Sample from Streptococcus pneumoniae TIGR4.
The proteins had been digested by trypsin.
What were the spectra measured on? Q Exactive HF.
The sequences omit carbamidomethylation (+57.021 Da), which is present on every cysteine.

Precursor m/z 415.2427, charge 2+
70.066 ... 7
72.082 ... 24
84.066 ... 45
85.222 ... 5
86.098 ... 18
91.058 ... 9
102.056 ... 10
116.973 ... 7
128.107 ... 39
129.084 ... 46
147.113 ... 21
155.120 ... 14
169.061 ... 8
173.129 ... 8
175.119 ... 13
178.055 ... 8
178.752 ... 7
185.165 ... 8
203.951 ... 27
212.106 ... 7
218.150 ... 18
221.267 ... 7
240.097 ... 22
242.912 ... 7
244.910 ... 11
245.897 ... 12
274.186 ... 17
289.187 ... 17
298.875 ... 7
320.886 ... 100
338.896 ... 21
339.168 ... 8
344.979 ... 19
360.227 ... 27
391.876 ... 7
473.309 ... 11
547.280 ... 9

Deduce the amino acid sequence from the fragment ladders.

The precursor is at m/z 415.2427, its charge is 2+, and its neutral mass is 828.471 Da.

y ladder from the C-terminus, baseline water + proton = 19.018:
y1 147.113: +128.095 = K
y2 218.150: +71.037 = A
y3 289.187: +71.037 = A
y4 360.227: +71.040 = A
y5 473.309: +113.082 = L/I
Subtract the last y ion from the whole peptide (MH+): 356.17 = a gap that this step does not resolve

From these steps alone: (356.17 Da)LAAAK. Each L may be isoleucine.

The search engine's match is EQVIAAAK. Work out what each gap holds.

EQV weighs 356.170, for the gap of 356.17.
The whole peptide comes to 828.471 Da, against 828.471 measured.

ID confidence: high, 99%
Peak labels: 72.082 imm. V, 86.098 imm. L/I, 102.056 a1, 147.113 y1, 218.150 y2, 240.097 b2-18, 289.187 y3, 339.168 b3-18, 360.227 y4, 473.309 y5